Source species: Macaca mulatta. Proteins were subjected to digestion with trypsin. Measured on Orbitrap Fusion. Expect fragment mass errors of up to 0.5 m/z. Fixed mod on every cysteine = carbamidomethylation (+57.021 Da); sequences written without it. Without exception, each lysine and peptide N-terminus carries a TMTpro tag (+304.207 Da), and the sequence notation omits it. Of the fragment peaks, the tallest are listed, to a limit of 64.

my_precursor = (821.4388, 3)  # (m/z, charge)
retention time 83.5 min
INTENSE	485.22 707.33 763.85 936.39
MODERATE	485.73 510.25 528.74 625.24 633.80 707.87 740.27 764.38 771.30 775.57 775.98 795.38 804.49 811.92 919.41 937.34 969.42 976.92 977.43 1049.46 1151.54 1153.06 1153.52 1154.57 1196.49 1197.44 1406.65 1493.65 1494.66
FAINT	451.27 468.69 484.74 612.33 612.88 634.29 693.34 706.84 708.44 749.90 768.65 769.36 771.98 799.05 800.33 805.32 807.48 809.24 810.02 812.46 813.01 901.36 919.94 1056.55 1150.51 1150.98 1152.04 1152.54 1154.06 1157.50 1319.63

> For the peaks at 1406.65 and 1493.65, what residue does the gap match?
Gap: 87.00 | Match: serine (S) | Residue mass: 87.03

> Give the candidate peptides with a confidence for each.
* RPAPQDSPIFLPVDDTSFR	almost certain, 99%

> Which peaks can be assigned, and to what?
  510.25 y_4
  625.24 y_5
  740.27 y_6
  936.39 y_8
  468.69 y_8^2
  1049.46 y_9
  1196.49 y_10
  1406.65 y_12
  1493.65 y_13
  969.42 b_6
  485.22 b_6^2
  1056.55 b_7
  528.74 b_7^2
  1153.52 b_8
  633.80 b_9^2
  707.33 b_10^2
  763.85 b_11^2
  812.46 b_12^2
  919.94 b_14^2
  976.92 b_15^2
  612.33 b_3-NH3
  937.34 y_8 M+1
  1197.44 y_10 M+1
  1494.66 y_13 M+1

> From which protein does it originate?
Fatty acid synthase (FASN, F6PYE7), residues 1471 to 1489.

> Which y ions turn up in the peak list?
y4, y5, y6, y8, y9, y10, y12 and y13.

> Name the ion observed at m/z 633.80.
Peak at m/z 633.80, assigned b_9^2: the first 9 residues (RPAPQDSPI), charge 2+.